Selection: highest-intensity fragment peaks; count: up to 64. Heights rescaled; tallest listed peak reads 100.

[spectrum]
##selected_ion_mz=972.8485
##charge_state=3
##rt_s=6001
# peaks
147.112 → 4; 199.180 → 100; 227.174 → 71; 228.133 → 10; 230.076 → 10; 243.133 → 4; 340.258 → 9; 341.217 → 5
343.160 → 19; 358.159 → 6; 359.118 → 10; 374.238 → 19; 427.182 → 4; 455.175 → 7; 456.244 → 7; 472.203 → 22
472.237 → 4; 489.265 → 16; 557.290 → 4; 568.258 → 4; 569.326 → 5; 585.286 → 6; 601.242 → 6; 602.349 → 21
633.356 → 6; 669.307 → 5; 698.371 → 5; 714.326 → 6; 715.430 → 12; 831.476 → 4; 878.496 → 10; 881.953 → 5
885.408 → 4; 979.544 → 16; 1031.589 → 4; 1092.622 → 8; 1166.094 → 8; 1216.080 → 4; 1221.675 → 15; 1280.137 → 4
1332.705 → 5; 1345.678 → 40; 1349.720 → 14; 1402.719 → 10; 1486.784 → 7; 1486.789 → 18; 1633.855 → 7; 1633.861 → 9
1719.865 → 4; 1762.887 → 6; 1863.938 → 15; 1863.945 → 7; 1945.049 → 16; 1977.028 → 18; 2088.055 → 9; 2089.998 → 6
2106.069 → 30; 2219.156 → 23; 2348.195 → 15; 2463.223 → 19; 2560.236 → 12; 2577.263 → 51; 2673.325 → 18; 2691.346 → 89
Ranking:
1. IIINDELELTEFHQELTYILDNIK [confident]
Mods: none | Molecular formula: C133H210N30O43 | Monoisotopic mass: 2915.5168 Da | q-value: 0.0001 | Source protein: UPF0738 protein SAV1005 (SAV1005, Q99V86) | Protein's organism: Staphylococcus aureus | Measured neutral mass: 2915.524 Da | Order not shown by the fragments: N22-I23
Annotated peaks:
147.112: y1
374.238: y3
489.265: y4
602.349: y5
715.430: y6
878.496: y7
979.544: y8
1092.622: y9
1221.675: y10
1349.720: y11
1486.789: y12
1633.861: y13
1762.887: y14
881.953: y14++
1863.945: y15
1977.028: y16
2106.069: y17
2219.156: y18
2348.195: y19
2463.223: y20
2577.263: y21
1345.678: y22++
227.174: b2
340.258: b3
569.326: b5
698.371: b6
472.237: y4-NH3
1332.705: y11-NH3
2088.055: y17-H2O
1166.094: y19-NH3++
2560.236: y21-NH3
1280.137: y21-H2O++
2673.325: y22-NH3
199.180: a2
228.133: int(IN)
230.076: int(ND)
243.133: int(EL)
341.217: int(IIN)
343.160: int(IND)
358.159: int(DEL)
359.118: int(NDE)
456.244: int(IIND)
472.203: int(INDE)

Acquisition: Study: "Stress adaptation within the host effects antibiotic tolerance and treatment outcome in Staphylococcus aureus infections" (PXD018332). Sample species: Staphylococcus aureus. Experimental condition: extract: insoluble protein fraction, trypsin digest. Protease used: trypsin. Analysis was carried out on Q Exactive.